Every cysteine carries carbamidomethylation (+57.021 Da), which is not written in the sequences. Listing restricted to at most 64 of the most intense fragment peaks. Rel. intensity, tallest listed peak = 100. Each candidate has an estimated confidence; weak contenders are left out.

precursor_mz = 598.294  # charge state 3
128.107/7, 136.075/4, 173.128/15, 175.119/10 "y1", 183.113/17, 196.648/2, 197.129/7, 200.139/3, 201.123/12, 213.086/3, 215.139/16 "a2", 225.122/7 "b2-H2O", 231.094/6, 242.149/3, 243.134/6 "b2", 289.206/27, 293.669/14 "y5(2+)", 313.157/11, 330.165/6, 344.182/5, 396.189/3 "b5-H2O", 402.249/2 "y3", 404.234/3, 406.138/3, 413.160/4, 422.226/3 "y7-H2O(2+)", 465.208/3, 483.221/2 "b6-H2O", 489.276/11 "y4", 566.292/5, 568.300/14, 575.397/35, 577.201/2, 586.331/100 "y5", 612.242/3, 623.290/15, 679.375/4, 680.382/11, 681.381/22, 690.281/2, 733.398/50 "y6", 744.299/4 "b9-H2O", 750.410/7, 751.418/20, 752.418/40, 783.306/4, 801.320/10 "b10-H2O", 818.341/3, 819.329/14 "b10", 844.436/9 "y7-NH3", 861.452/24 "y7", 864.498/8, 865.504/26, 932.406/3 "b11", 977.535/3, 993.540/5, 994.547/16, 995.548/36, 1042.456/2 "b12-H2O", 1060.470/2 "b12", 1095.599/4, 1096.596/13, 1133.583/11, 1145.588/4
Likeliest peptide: ELGGGSM[Oxidation]GGGLQFPSNLR 99%
Modifications: oxidation on M7
Share of listed intensity explained: 39%
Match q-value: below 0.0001
Protein match: Protein transport protein SEC24 (SMACR_03493, A0A8S8ZGI0)
Organism: Sordaria macrospora
Measured neutral mass: 1791.860 Da
Order not shown by the fragments: E1-L2, G3-G10, N16-L17
Likely interfering peptide: VTELALYDIR (2+, m/z 596.83): b2 201.123, b3 330.165, y4 566.292, y5 679.375, y6 750.410

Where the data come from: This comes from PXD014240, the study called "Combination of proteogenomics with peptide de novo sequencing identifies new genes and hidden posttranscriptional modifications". The biological material was derived from Sordaria macrospora. The sample: strain: R19027 (wild type); genotype: wild type; genome: PRJNA391581; material: mycelium; time: 7 days; medium: BMM liquid medium; method: trypsin digestion, pH 8. Protease for the digest: trypsin.